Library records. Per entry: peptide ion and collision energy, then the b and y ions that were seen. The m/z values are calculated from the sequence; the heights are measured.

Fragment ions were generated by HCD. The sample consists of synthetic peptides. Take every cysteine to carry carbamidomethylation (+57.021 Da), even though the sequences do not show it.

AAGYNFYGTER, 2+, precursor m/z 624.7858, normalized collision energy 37
143.081	45	b2+
175.119	42	y1+
200.103	34	b3+
304.162	8	y2+
405.209	8	y3+
462.231	76	y4+
477.209	2	b5+
625.294	100	y5+
772.362	62	y6+
886.405	82	y7+
1049.469	11	y8+
1106.490	34	y9+
1177.527	3	y10+

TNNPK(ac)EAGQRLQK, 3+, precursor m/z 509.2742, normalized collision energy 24
147.113	4	y1+
216.098	34	b2+
330.141	7	b3+
400.741	4	y7++
465.262	3	y8++
550.315	4	y9++
598.841	100	y10++
655.862	94	y11++
712.884	11	y12++

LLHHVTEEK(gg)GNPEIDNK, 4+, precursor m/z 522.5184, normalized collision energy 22
147.113	8	y1+
227.175	10	b2+
261.156	29	y2+
300.684	4	b5++
351.208	10	b6++
358.185	100	y6++
376.183	14	y3+
401.216	4	b9+++
415.730	3	b7++
420.223	4	b10+++
458.237	20	b11+++
480.251	9	b8++
489.267	55	y4+
490.588	7	b12+++
533.602	29	b13+++
571.297	5	b14+++
600.362	4	b5+
601.320	9	b9++
609.639	11	b15+++
618.309	10	y5+
620.966	56	y15+++
629.307	7	y10++
629.831	14	b10++
658.661	16	y16+++
686.852	59	b11++
693.828	8	y11++
715.362	53	y6+
744.352	11	y12++
799.900	14	b13++
830.452	5	b7+
959.495	5	b8+

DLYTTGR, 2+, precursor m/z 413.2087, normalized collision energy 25
229.118	20	b2+
232.140	2	y2+
299.153	7	y5++
333.188	13	y3+
392.182	2	b3+
434.236	52	y4+
597.299	100	y5+

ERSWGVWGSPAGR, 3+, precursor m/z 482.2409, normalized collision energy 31
175.119	11	y1+
200.619	21	y4++
232.140	1	y2+
244.135	2	y5++
286.151	5	b2+
303.178	9	y3+
365.685	6	y7++
400.230	61	y4+
451.219	6	b7++
479.730	9	b8++
487.262	29	y5+
544.284	100	y6+
559.262	2	b4+
616.284	48	b5+
715.352	88	b6+
730.363	43	y7+
901.432	5	b7+
958.453	7	b8+
1045.485	2	b9+

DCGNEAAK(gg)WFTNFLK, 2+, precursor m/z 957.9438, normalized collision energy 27
147.113	13	y1+
260.197	12	y2+
276.065	19	b2+
407.265	21	y3+
447.129	15	b4+
521.308	14	y4+
576.172	32	b5+
622.356	40	y5+
647.209	22	b6+
718.246	20	b7+
769.424	55	y6+
820.415	30	y13++
900.430	27	y14++
955.504	100	y7+
960.384	35	b8+
1146.463	16	b9+
1197.641	45	y8+
1268.679	56	y9+
1339.716	51	y10+

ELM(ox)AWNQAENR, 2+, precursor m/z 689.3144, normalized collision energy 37
175.119	40	y1+
243.134	42	b2+
289.162	43	y2+
390.169	20	b3+
418.204	15	y3+
461.206	4	b4+
489.242	30	y4+
617.300	21	y5+
731.343	100	y6+
917.422	67	y7+
988.460	71	y8+
1135.495	6	y9+